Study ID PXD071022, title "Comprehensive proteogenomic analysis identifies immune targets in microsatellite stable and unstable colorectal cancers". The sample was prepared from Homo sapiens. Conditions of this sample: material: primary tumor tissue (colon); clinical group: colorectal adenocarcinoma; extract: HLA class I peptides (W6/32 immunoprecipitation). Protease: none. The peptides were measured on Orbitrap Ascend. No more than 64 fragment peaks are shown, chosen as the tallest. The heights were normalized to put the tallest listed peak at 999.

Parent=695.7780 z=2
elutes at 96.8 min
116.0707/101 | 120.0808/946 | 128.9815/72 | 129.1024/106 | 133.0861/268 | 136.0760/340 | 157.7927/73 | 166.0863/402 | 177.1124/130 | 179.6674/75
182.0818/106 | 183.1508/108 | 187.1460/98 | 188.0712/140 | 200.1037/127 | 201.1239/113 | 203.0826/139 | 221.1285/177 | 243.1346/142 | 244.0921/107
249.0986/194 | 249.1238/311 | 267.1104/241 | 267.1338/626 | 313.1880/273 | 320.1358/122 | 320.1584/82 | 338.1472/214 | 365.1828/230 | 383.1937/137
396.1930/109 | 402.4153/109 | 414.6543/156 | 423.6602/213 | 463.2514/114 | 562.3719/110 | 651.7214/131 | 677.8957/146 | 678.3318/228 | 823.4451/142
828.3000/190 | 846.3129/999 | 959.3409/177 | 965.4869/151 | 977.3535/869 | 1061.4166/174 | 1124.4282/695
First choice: EHAM[+15.9949]ETMMFTF [0.65] or EHAMETM[+15.9949]MFTF [0.35]
The peaks do not settle the modification site.
Protein match: Protein S100-A10 (S100A10, P60903)
Location: 6-16
Taxon: Homo sapiens
Identified fragments for the first candidate:
immonium F 120.0808
y1 166.0863
b2-H2O 249.0986
y2-H2O 249.1238
b2 267.1104
y2 267.1338
b3-H2O 320.1358
b3 338.1472
y3-H2O 396.1930
b7-H2O(2+) 414.6543
b7(2+) 423.6602
b7-H2O 828.3000
b7 846.3129
b8-H2O 959.3409
b8 977.3535
b9 1124.4282